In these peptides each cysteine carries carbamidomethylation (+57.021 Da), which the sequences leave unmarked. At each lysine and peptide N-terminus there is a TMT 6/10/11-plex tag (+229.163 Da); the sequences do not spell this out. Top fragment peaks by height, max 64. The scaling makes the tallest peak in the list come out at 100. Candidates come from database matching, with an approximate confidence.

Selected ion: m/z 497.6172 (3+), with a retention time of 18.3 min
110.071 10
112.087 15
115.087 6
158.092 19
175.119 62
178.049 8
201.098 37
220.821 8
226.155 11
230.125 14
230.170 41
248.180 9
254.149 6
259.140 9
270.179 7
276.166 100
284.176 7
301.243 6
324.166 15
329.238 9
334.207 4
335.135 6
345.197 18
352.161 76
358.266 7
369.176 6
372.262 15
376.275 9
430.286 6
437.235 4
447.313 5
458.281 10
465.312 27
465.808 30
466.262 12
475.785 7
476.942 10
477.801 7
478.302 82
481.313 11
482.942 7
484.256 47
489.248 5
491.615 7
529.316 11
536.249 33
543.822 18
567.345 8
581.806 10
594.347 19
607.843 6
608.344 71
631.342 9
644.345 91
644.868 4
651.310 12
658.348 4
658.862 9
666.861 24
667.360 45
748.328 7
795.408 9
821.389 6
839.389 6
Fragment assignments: 175.119 = y1 +R, 276.166 = y2 +T, 536.249 = y4 +ME, 748.328 = y6 +PD, 581.806 = y8++ +GK, 329.238 = b1 +V, 372.262 = b3++ +GK, 478.302 = b5++ +PD, 543.822 = b6++ +M, 608.344 = b7++ +E, 658.862 = b8++ +T, 158.092 = y1-NH3, 259.140 = y2-NH3, 301.243 = a1, 358.266 = a2, 491.615 = prec-H2O+++, 112.087 = imm. R-NH3, 230.170 = tag ion
Peptide candidates:
* VGKPDMETR [0.95]
Mass error: -2.1 ppm | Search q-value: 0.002 | Protein: Elongation factor P (efp, A0A6P1ZJR4) | Residues: 60-68 | Protein's organism: Oceanidesulfovibrio marinus | Order not fixed by the main ion series: G2-K3, P4-D5

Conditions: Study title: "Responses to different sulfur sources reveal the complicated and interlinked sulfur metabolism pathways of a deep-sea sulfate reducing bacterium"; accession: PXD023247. Organism: Oceanidesulfovibrio marinus. The sample: run type: fraction series; strain: CS1; material: cells. Cleaved with trypsin. The measurements used Q Exactive Plus as the mass spectrometer and HCD for fragmentation.